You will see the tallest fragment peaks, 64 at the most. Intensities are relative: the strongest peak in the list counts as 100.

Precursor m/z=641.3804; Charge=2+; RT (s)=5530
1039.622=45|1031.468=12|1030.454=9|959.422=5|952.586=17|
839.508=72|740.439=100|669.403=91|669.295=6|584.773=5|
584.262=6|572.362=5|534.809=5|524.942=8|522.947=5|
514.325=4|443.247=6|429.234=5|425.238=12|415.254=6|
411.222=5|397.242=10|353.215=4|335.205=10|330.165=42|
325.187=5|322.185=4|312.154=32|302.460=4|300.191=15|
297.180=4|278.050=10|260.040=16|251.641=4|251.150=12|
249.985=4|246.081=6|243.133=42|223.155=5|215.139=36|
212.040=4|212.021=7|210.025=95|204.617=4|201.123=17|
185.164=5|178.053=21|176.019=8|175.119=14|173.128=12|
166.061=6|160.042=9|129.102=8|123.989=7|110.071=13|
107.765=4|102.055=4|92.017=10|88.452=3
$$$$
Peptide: LESLVAPVQAVR
ID confidence: 0.99
PTMs: none
Calculated mass: 1280.7452 Da
Precursor error: +0.8 ppm
Intensity explained: 62%
Bonds covered: 6 of 11
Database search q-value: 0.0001
Neutral mass: 1280.746 Da
Stretches of unproven order: L1-E2, P7-V11
Labelled peaks:
175.119,y1
669.403,y6
335.205,y6^2
740.439,y7
839.508,y8
952.586,y9
1039.622,y10
243.133,b2
330.165,b3
443.247,b4
312.154,b3-18
425.238,b4-18
215.139,a2
415.254,a4
173.128,int(SL-28)
201.123,int(SL)
300.191,int(SLV)
325.187,int(PVQ)
429.234,int(ESLV)
102.055,imm. E

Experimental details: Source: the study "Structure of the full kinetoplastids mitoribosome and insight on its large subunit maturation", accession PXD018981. The study covers Leishmania tarentolae and Trypanosoma cruzi cruzi. The enzyme used for digestion was trypsin. The data come from Q Exactive.